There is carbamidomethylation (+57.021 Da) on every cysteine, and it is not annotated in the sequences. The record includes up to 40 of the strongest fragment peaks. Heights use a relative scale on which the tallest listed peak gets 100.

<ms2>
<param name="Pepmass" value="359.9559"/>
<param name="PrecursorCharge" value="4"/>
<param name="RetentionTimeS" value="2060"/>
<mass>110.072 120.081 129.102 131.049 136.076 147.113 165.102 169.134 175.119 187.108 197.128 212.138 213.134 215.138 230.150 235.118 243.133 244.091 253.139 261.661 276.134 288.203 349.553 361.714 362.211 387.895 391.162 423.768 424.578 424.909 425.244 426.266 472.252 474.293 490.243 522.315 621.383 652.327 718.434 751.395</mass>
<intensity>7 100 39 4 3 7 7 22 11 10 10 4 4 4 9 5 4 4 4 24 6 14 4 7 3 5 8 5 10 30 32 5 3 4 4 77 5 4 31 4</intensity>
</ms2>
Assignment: FQDVTKPVPHLR
Posterior probability: 99%
Monoisotopic mass: 1435.7936 Da
Precursor mass error: +0.6 ppm
Bond coverage: 10 of 11
Precursor neutral mass: 1435.794 Da
Order not fixed by the main ion series: F1-Q2
Identified fragments:
120.08 F immonium
522.32 y4
718.43 y6
261.66 y4(2+)
169.13 internal-PV-CO
288.20 y2
175.12 y1
197.13 internal-PV
230.15 internal-TK
391.16 b3
110.07 H immonium
276.13 b2
423.77 y7(2+)
387.90 y10(3+)
235.12 internal-PH
621.38 y5
349.55 y9(3+)
244.09 internal-QD
213.13 y3(2+)
474.29 y8(2+)
212.14 internal-TK-H2O

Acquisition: Organism(s): Homo sapiens. Peptide fragmentation: HCD.